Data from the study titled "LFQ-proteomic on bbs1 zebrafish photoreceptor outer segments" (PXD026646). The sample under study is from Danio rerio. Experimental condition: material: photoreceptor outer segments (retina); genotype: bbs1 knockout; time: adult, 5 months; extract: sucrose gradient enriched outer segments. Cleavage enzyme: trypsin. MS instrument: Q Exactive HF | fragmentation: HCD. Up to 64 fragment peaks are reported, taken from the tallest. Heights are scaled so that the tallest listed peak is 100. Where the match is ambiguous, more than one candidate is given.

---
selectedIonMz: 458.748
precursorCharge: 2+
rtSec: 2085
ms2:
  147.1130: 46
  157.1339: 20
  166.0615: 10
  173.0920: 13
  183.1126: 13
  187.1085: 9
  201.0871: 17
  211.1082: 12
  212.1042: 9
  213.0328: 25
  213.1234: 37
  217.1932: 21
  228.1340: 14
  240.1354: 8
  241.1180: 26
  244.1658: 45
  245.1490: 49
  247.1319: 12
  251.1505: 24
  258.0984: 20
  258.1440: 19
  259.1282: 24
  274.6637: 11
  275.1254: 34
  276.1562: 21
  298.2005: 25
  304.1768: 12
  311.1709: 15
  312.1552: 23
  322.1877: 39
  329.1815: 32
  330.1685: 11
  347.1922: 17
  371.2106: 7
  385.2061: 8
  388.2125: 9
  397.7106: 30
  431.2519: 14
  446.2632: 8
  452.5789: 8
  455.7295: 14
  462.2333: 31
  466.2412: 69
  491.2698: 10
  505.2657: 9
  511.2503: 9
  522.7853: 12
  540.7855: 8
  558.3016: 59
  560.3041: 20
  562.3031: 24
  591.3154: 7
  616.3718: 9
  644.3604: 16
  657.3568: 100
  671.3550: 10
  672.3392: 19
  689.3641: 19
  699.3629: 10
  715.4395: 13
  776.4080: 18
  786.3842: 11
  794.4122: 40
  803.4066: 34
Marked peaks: 147.1130 is y1; 211.1082 is b2-NH3; 228.1340 is b2; 258.1440 is y2-H2O; 259.1282 is y2-NH3; 276.1562 is y2; 462.2333 is y3; 671.3550 is y5-H2O; 672.3392 is y5-NH3; 689.3641 is y5; 786.3842 is y6-NH3; 803.4066 is y6
ID: LNQVWEK
Conf.: 98%
Not ruled out: none
Chemical formula: C42H65N11O12
Monoisotopic mass: 915.4814 Da
Intensity explained: 19%
Source protein: Alpha-2-macroglobulin receptor-associated protein precursor (lrpap1, A0A8M1PJ59)
Position in protein: 43-49
Organism: Danio rerio
Order taken from the database: Q3-V4